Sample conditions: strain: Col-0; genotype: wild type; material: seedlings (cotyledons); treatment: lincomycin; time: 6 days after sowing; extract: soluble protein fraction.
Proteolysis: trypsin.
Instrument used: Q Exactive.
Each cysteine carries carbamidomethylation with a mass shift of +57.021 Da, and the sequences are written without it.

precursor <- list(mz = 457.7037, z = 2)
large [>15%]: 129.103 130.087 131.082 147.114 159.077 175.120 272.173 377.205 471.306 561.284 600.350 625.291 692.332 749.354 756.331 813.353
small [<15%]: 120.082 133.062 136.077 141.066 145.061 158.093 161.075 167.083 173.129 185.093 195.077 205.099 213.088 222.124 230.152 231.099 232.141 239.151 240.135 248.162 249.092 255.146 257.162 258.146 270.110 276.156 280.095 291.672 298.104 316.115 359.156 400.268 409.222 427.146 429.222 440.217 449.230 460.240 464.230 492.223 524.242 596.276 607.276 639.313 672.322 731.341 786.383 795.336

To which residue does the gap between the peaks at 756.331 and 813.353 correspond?
It works out to 57.022, which fits glycine (G) (residue mass 57.021).

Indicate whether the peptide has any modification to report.
Yes, modified as follows: oxidation on M5.

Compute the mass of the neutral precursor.
In daltons, 913.393, from (m/z − 1.00728) × 2.

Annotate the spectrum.
129.103 = y1-H2O, 625.291 = y5, 749.354 = y7-CH4SO, 159.077 = b2, 147.114 = y1, 131.082 = a2, 813.353 = y7, 692.332 = y6-CH4SO, 756.331 = y6, 130.087 = y1-NH3, 377.205 = y3, 524.242 = y4, 141.066 = b2-H2O, 258.146 = y2-H2O, 460.240 = y4-CH4SO, 276.156 = y2, 795.336 = y7-H2O, 607.276 = y5-H2O

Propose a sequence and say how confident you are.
{"TGMTM(ox)TEK": "confident"}

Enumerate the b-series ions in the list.
b2.

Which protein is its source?
3-isopropylmalate dehydratase large subunit, chloroplastic (IIL1, Q94AR8), residues 65 to 72 (not unique: other genes encoding it, 2).